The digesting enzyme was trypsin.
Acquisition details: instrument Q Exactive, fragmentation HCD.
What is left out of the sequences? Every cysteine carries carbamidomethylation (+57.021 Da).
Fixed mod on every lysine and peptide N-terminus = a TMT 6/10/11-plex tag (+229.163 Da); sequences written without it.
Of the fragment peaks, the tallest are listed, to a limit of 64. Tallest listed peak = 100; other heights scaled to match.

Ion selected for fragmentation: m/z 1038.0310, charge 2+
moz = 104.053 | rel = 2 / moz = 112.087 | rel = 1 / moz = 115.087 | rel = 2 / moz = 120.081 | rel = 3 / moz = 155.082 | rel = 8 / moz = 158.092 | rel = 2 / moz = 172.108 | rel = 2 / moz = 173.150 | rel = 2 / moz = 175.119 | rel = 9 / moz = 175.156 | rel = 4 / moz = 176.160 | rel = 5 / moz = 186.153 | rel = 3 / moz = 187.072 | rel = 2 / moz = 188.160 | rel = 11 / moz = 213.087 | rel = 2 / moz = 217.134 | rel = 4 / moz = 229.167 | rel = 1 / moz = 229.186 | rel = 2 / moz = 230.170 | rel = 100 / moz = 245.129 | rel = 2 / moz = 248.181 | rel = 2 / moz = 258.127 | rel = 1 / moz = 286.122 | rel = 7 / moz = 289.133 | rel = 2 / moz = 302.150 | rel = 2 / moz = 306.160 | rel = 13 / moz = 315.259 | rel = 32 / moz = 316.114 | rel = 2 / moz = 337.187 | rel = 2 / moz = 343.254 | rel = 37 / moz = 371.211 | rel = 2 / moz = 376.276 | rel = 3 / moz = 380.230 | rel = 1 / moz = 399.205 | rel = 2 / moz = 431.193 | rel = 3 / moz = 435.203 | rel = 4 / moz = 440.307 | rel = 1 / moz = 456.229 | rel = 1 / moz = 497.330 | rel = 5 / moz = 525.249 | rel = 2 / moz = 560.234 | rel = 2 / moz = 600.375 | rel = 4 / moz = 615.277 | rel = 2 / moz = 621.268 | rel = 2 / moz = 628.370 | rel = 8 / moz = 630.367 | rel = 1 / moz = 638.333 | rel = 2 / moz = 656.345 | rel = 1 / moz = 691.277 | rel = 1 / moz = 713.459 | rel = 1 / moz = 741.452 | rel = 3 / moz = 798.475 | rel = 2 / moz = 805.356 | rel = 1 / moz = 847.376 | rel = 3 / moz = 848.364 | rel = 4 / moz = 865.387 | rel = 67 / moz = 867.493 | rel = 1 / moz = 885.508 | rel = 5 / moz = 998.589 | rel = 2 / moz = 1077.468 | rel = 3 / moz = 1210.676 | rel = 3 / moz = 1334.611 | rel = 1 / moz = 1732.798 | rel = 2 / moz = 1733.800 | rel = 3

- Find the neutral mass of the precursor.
  The value is 2074.047 Da, the product of (m/z − 1.00728) and 2.

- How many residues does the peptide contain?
  The peptide has 17 residues.

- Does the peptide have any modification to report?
  The answer is no.

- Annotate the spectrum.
  - intact tag, 230.170
- y7, 865.387
- b1, 343.254
- a1, 315.259
- y2, 306.160
- y1, 175.119
- internal PG, 155.082
- b4, 628.370
- internal PGM, 286.122
- b7, 885.508
- b3, 497.330
- a4, 600.375
- y3, 435.203
- y7-NH3, 848.364
- internal PF-CO, 217.134
- internal PFGE, 431.193
- immonium F, 120.081
- y7-H2O, 847.376
- b10, 1210.676
- y16 iso1, 1733.800
- y9, 1077.468
- b5, 741.452
- internal PFG, 302.150
- b8, 998.589
- y1-NH3, 158.092
- internal PFGEE, 560.234
- y2-NH3, 289.133
- internal PF, 245.129
- internal GE, 187.072
- immonium M, 104.053
- internal GEE, 316.114
- internal PD, 213.087
- y5, 621.268
- b6, 798.475
- internal PGMI, 399.205
- y16, 1732.798
- y12, 1334.611
- a5, 713.459
- immonium R-NH3, 112.087
- internal PFGEEM, 691.277
- internal PGMIG, 456.229
- b2, 440.307
- b7-H2O, 867.493

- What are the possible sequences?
  LPGMIGSLPDPFGEEMR (prob. 0.99)

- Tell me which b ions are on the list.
  b1, b2, b3, b4, b5, b6, b7, b8 and b10.

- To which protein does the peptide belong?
  Acid ceramidase (Asah1, Q9WV54), residues 100 to 116.